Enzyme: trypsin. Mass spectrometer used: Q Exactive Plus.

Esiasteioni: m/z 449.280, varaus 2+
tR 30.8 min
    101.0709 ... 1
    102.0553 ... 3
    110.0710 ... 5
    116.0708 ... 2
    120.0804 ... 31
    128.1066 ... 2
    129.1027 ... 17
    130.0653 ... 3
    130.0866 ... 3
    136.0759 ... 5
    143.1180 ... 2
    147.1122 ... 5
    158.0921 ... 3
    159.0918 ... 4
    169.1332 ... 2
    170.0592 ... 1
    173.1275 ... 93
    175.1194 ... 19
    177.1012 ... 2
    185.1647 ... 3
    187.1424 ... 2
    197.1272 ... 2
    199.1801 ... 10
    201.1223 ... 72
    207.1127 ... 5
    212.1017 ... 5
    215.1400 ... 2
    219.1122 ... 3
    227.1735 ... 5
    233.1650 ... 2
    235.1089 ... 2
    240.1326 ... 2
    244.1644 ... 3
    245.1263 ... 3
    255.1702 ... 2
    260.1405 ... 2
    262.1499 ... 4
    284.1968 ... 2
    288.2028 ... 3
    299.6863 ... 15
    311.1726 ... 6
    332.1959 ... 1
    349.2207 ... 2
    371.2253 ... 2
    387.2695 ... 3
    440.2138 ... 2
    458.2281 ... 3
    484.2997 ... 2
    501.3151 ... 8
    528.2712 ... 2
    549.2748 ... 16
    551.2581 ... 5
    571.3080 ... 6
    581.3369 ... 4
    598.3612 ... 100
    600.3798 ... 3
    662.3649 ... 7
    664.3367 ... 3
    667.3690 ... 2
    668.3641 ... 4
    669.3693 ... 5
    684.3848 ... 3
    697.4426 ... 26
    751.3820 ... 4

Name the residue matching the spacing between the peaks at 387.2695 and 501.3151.
The gap is 114.0456, which matches asparagine (N), residue mass 114.0429.

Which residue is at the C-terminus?
R, arginine.

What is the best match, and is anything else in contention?
SIVPNVIR
P(correct): 0.99

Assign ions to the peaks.
158.0921 y1-NH3; 169.1332 VP-CO internal; 173.1275 a2; 175.1194 y1; 197.1272 VP internal; 201.1223 b2; 212.1017 PN internal; 288.2028 y2; 299.6863 y5++; 311.1726 VPN internal; 349.2207 y6++; 387.2695 y3; 501.3151 y4; 581.3369 y5-NH3; 598.3612 y5; 697.4426 y6